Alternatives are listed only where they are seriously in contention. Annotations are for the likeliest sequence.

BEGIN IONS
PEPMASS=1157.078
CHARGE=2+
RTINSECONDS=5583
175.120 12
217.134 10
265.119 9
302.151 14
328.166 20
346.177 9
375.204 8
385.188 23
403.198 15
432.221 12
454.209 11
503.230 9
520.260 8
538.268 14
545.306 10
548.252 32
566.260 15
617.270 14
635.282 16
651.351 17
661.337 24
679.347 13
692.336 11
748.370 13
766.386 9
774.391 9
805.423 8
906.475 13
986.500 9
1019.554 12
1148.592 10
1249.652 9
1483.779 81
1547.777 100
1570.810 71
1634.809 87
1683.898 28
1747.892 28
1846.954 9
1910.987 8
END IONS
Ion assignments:
y1 +R	175.12
y3 +QE	432.22
y4 +I	545.31
y5 +M(+15.99)	692.34
y6 +L	805.42
y7 +T	906.48
y8 +L	1019.55
y9 +E	1148.59
y10 +T	1249.65
y13 +PSN	1547.78
y13++	774.39
y14 +S	1634.81
y15 +I	1747.89
b3 +GPF	302.15
b4 +T	403.20
b5 +Y	566.26
b6 +I	679.35
b7 +S	766.39
y13-CH4SO	1483.78
y14-CH4SO	1570.81
y15-CH4SO	1683.90
y16-CH4SO	1846.95
b4-H2O	385.19
b5-H2O	548.25
b6-H2O	661.34
b7-H2O	748.37
a4	375.20
a5	538.27
a6	651.35
TY internal	265.12
PFT-H2O internal	328.17
PFT internal	346.18
Hits:
1) GPFTYISPSNTELTLM(+15.99)IQER, firm
Modified residues: oxidation on M16
Molecular formula: C102H161N25O34S
Calculated monoisotopic mass: 2312.1358 Da
Bond coverage: 14 of 19
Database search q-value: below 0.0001
Protein match: Adhesion G protein-coupled receptor E5 (ADGRE5, P48960)
Protein positions: 348-367
Observed mass: 2312.141 Da
Order taken from the database: G1-F3, P8-N10, Q18-E19

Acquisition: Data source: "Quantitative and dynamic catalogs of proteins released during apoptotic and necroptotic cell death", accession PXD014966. Sample: Homo sapiens. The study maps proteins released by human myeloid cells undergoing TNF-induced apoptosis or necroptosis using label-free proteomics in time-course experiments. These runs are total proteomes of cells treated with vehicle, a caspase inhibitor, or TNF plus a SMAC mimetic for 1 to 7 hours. Conditions of this sample: time: 7 h; method: label-free. Protease: trypsin. The data were collected using HCD fragmentation.